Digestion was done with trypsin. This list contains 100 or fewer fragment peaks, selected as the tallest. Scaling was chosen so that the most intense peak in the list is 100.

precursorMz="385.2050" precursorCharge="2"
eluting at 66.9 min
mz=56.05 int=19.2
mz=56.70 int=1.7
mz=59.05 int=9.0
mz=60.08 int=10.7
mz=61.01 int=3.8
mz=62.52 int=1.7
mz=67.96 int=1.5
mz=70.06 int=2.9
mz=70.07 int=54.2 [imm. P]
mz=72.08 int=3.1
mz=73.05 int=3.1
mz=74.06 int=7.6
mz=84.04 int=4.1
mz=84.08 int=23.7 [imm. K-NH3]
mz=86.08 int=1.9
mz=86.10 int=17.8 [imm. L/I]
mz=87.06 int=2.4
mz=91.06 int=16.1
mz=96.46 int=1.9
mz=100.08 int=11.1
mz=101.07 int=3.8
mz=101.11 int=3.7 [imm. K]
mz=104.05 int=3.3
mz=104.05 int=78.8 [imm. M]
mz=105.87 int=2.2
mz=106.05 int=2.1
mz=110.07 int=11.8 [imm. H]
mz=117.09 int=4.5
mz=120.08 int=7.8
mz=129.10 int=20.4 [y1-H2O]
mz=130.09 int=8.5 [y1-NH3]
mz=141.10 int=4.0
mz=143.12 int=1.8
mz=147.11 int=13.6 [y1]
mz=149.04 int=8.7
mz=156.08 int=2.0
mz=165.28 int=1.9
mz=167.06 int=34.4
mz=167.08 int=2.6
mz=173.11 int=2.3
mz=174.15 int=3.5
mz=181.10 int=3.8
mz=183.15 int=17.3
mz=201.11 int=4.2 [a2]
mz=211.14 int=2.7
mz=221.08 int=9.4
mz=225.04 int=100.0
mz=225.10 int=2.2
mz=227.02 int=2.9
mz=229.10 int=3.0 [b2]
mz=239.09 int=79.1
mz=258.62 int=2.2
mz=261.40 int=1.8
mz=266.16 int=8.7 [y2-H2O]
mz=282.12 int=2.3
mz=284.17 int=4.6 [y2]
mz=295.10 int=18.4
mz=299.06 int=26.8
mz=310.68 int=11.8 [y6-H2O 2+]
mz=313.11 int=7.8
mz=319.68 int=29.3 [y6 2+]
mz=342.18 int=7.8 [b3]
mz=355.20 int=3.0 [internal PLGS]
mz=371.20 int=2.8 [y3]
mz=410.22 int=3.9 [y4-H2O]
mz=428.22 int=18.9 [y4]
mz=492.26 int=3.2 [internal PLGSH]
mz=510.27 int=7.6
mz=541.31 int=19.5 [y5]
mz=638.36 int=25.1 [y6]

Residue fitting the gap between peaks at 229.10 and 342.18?
Gap 113.08: leucine or isoleucine (L/I), residue mass 113.08.

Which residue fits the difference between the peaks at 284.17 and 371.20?
Between the peaks lies a gap of 87.03, matching serine (S), for which the residue mass is 87.03.

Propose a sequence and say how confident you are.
{"MPLGSHK": 0.99}

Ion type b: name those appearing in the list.
b2 and b3.

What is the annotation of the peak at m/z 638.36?
At m/z 638.36 the ion is y6, which denotes the last 6 residues (PLGSHK), charge 1+.